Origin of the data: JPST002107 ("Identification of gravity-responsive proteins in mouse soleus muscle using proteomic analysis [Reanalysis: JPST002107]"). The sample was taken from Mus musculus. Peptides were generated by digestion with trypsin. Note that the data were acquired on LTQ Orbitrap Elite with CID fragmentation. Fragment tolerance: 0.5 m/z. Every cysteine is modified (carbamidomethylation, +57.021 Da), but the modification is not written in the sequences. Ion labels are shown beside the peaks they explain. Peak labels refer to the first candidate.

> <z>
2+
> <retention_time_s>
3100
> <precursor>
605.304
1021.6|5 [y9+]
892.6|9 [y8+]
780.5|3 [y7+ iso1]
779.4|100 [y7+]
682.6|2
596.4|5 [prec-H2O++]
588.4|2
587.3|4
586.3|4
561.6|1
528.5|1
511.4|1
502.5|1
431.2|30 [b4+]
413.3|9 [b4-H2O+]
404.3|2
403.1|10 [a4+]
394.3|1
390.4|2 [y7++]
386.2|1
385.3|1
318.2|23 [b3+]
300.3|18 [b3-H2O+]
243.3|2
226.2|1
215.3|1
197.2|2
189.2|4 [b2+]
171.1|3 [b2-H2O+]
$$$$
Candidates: {"STEIPYDLGSK": "very strong"}
Elemental formula: C53H84N12O20; Calculated monoisotopic mass: 1208.5925 Da; Matched intensity: 89%; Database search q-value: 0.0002; Organism: Mus musculus; Observed mass: 1208.593 Da; Stretches of unproven order: S1-T2, P5-K11